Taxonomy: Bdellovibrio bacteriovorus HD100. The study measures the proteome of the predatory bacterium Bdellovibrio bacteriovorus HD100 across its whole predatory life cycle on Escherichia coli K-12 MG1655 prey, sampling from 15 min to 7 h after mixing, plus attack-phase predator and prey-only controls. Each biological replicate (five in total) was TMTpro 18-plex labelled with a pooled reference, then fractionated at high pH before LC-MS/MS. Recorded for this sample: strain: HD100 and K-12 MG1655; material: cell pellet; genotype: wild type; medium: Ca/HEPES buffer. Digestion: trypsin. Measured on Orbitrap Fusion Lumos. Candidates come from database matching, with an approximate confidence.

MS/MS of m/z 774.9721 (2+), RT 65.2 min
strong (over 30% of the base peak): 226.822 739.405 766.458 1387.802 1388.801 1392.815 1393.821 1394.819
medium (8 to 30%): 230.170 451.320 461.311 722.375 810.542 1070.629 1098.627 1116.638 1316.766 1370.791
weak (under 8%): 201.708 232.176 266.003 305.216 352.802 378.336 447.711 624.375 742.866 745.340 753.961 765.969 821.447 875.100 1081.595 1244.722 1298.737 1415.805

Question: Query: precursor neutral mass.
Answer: 1547.930 Da; that is (m/z − 1.00728) times 2.

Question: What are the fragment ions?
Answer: tag ion 305.216, y1 451.320, b1 461.311, b2 624.375, b3-NH3 722.375, b3 739.405, prec-H2O²⁺ 765.969, prec-NH3²⁺ 766.458, y4 810.542, b4-NH3 821.447, y6-H2O 1070.629, b6-NH3 1081.595, b6 1098.627

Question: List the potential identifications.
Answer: (+304.21)-RYDVFLK(+304.21) (0.85)

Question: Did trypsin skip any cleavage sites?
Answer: The missed-cleavage count is 1, with no cut after R1.